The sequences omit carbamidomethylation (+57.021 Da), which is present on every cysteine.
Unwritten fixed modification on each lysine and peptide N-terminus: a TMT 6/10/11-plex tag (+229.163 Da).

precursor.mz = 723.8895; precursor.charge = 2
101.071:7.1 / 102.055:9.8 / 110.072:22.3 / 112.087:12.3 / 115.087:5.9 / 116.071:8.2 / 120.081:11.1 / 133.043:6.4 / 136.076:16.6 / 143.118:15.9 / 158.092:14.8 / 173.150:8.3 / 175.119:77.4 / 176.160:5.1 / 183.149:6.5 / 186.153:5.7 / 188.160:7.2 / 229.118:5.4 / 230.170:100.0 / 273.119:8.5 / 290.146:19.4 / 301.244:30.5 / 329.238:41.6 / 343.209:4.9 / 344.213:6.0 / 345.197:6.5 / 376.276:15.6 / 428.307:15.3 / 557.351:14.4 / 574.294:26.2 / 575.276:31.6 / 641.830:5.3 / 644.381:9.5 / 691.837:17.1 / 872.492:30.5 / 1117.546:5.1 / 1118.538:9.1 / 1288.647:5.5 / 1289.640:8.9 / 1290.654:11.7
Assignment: VVESLDVGQDR with an M+1 precursor - moderate, 65%; alternatively VVESLDVGQ(+0.98)DR - very low, 20%
Deamidation and a 13C precursor both add about 1 Da.
Protein: Collagen alpha-3(VI) chain (COL6A3, P12111); Position in protein: 1054-1064; Organism: Homo sapiens; Observed mass: 1445.764 Da (M+1 peak)
Marked peaks, taking the likeliest candidate:
101.071:7.1 (imm(Q)) / 102.055:9.8 (imm(E)) / 110.072:22.3 (?) / 112.087:12.3 (imm(R-17)) / 115.087:5.9 (?) / 116.071:8.2 (?) / 120.081:11.1 (?) / 133.043:6.4 (?) / 136.076:16.6 (?) / 143.118:15.9 (?) / 158.092:14.8 (y1-17) / 173.150:8.3 (?) / 175.119:77.4 (y1) / 176.160:5.1 (?) / 183.149:6.5 (?) / 186.153:5.7 (?) / 188.160:7.2 (?) / 229.118:5.4 (internal-VE) / 230.170:100.0 (whole tag) / 273.119:8.5 (y2-17) / 290.146:19.4 (y2) / 301.244:30.5 (a1) / 329.238:41.6 (b1) / 343.209:4.9 (?) / 344.213:6.0 (?) / 345.197:6.5 (?) / 376.276:15.6 (?) / 428.307:15.3 (b2) / 557.351:14.4 (b3) / 574.294:26.2 (y5) / 575.276:31.6 (?) / 641.830:5.3 (?) / 644.381:9.5 (b4) / 691.837:17.1 (?) / 872.492:30.5 (b6) / 1117.546:5.1 (y10) / 1118.538:9.1 (?) / 1288.647:5.5 (?) / 1289.640:8.9 (?) / 1290.654:11.7 (?)

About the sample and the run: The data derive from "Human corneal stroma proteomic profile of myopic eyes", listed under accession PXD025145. Sample source (organism): Homo sapiens. Experimental condition: run type: fraction series; material: corneal stroma tissue (surgical lenticule); clinical group: myopia; tmt channels: low myopia (3 pools) and high myopia (3 pools); fraction: fraction 2. Enzyme: trypsin. Spectra from Q Exactive, fragmentation method HCD.